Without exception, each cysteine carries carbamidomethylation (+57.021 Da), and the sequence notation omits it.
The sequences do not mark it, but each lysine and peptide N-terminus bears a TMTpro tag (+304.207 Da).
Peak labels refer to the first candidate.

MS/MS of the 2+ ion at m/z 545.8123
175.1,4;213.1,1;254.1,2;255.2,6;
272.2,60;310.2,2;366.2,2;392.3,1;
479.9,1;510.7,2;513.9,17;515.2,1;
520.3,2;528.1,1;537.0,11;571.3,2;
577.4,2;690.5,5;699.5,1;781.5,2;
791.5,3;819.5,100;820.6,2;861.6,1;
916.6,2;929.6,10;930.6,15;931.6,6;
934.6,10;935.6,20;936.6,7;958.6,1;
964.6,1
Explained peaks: y1 +R = 175.1; y2 +P = 272.2; b4 = 690.5; b5 +E = 819.5; y2-NH3 = 255.2; a5 = 791.5; parent-H2O²⁺ = 537.0; b5 iso1 = 820.6
Suggested sequence: SQGIEPR
Confidence in the match: secure, 99%
Modified residues: only the fixed ones
Theoretical neutral mass: 1089.6103 Da
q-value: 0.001
Species: Streptomyces venezuelae
Order not shown by the fragments: S1-I4

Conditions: Biological source: Streptomyces venezuelae. Recorded for this sample: strain: NRRL B-65442; material: mycelium from agar colonies; time: 5 days; mixed channels: wild type and mtrA deletion, each on MYM agar and R2YE agar; genome: NZ_CP018074.1. Protein cleavage by trypsin. Instrument used: Orbitrap Eclipse. Fragmentation used: CID. Expect fragment mass errors of up to 0.5 m/z.